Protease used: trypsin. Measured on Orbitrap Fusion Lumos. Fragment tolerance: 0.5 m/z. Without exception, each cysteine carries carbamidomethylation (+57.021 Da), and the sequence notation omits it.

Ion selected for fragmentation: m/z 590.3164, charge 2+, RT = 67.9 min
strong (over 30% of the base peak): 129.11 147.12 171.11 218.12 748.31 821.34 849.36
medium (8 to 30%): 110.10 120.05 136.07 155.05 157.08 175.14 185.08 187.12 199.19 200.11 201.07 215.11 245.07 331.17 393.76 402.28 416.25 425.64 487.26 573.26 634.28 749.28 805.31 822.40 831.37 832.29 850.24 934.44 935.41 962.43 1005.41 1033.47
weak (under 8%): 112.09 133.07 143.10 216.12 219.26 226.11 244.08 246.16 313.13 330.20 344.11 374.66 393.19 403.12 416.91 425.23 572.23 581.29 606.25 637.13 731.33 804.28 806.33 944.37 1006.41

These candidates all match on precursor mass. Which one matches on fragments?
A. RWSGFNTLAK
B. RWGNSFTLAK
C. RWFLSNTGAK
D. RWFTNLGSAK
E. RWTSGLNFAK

A fits best.

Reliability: confident, 99%
Explained peaks: 120.05: immonium F, 129.11: a1+, 147.12: y1+, 201.07: y2-NH3+, 218.12: y2+, 313.13: y3-H2O+, 331.17: y3+, 374.66: b6++, 402.28: a3+, 425.23: b7++, 487.26: b4+, 581.29: precursor-H2O++, 606.25: a5+, 634.28: b5+, 731.33: b6-NH3+, 748.31: b6+, 749.28: b6+ 13C, 821.34: a7+, 831.37: b7-H2O+, 832.29: b7-H2O+ 13C, 849.36: b7+, 850.24: b7+ 13C, 934.44: a8+, 944.37: b8-H2O+, 962.43: b8+, 1005.41: y9-H2O+ or a9+, 1033.47: b9+